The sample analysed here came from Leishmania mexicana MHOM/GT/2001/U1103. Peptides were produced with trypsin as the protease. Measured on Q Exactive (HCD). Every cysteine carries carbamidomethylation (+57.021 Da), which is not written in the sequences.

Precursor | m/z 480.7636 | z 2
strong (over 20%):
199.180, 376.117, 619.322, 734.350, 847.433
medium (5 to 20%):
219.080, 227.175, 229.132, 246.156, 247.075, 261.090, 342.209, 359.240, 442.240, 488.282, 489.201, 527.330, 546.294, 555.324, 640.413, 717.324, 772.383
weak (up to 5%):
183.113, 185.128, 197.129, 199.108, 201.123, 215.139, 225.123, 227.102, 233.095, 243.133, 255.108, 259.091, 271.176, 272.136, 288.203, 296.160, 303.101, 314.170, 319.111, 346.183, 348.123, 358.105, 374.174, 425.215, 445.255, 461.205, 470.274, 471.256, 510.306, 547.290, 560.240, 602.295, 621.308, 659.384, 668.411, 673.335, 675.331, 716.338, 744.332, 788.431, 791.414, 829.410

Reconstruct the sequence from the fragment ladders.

For the precursor at m/z 480.7636 in charge state 2+, the neutral mass is 959.513 Da.

Here is the y series, read from the C-terminus and starting from water plus a proton (19.018):
y2 246.156: +227.138 = possibly A + R, or L/I + N, or Q + V (order not shown)
y3 359.240: +113.084 = L/I
y4 488.282: +129.042 = E
y5 619.322: +131.040 = M
y6 734.350: +115.028 = D
y7 847.433: +113.083 = L/I
Remainder from the last y ion to MH+: 113.09 = L/I

From these steps alone: LLDMEL<227.138>. L = Leu or Ile.

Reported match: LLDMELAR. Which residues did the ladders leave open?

227.138 Da is AR, whose residues add up to 227.138.
Whole peptide: calculated 959.511 Da, measured 959.513.

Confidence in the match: 99%
Peak annotations: y2 = 246.156; y3 = 359.240; y4 = 488.282; y5 = 619.322; y6 = 734.350; y7 = 847.433; b2 = 227.175; y2-NH3 = 229.132; y4-H2O = 470.274; y4-NH3 = 471.256; y6-H2O = 716.338; y6-NH3 = 717.324; a2 = 199.180; int LA = 185.128; int EL-CO = 215.139; int DM-CO = 219.080; int EL-H2O = 225.123; int ME-CO = 233.095; int EL = 243.133; int DM = 247.075; int ME = 261.090; int ELA-H2O = 296.160; int ELA = 314.170; int DME-H2O = 358.105; int MEL = 374.174; int DME = 376.117; int LDME = 489.201
Probable co-eluting peptide: RDLGLIPEEELR, charge 3, m/z 480.60; its peaks: b2 = 272.136; y2 = 288.203; b4 = 442.240; b5 = 555.324; b6 = 668.411; y5 = 675.331; y6 = 772.383